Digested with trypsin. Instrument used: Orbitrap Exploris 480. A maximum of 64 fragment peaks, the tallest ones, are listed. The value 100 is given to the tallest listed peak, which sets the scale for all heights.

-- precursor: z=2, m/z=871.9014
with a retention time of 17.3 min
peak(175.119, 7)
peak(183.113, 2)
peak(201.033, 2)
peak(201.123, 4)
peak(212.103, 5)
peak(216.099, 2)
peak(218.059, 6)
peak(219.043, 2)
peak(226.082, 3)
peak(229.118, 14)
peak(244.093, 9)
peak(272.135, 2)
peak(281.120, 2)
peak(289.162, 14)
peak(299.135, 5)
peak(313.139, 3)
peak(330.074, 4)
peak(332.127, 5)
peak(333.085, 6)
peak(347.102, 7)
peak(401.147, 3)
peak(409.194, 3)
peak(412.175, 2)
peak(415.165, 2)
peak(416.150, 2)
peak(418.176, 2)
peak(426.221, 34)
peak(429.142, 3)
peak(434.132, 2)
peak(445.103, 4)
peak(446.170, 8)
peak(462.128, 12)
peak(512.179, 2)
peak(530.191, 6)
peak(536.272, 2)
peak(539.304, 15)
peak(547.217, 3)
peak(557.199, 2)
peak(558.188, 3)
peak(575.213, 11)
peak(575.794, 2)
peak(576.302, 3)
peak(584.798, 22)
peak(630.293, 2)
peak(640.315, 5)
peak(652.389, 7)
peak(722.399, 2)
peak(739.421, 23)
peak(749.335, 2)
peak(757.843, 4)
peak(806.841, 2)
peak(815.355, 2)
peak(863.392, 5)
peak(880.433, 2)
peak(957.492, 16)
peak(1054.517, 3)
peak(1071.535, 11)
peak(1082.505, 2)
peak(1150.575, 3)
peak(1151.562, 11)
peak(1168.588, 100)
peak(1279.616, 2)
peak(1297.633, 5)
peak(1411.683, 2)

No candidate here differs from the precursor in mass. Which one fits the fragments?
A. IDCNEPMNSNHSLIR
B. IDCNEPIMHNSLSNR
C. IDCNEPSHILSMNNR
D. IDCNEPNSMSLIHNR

Chosen: D (IDCNEPNSMSLIHNR). Match counts for b and y ions: 14 for A, 15 for B, 14 for C and 19 for D.

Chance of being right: 99%
Assigned peaks: y1 at 175.12, a2 at 201.12, PN internal at 212.10, NE-CO internal at 216.10, CN internal at 218.06, DC internal at 219.04, NE-H2O internal at 226.08, b2 at 229.12, NE internal at 244.09, y2-NH3 at 272.14, y2 at 289.16, PNS internal at 299.14, b3 at 332.13, DCN internal at 333.09, CNE internal at 347.10, y3-NH3 at 409.19, a4 at 418.18, y3 at 426.22, b4-NH3 at 429.14, b4 at 446.17, DCNE internal at 462.13, y9^2+ at 536.27, y4 at 539.30, a5 at 547.22, b5-H2O at 557.20, b5-NH3 at 558.19, b5 at 575.21, y10-H2O^2+ at 575.79, y10^2+ at 584.80, PNSMSL internal at 630.29, y11-H2O^2+ at 640.32, y5 at 652.39, y6-NH3 at 722.40, y6 at 739.42, y13-NH3^2+ at 749.34, y13^2+ at 757.84, y14-NH3^2+ at 806.84, y14^2+ at 815.36, p-NH3^2+ at 863.39, y8 at 957.49, y9-NH3 at 1054.52, y9 at 1071.54, y10-H2O at 1150.58, y10-NH3 at 1151.56, y10 at 1168.59, y11-H2O at 1279.62, y11 at 1297.63, y12 at 1411.68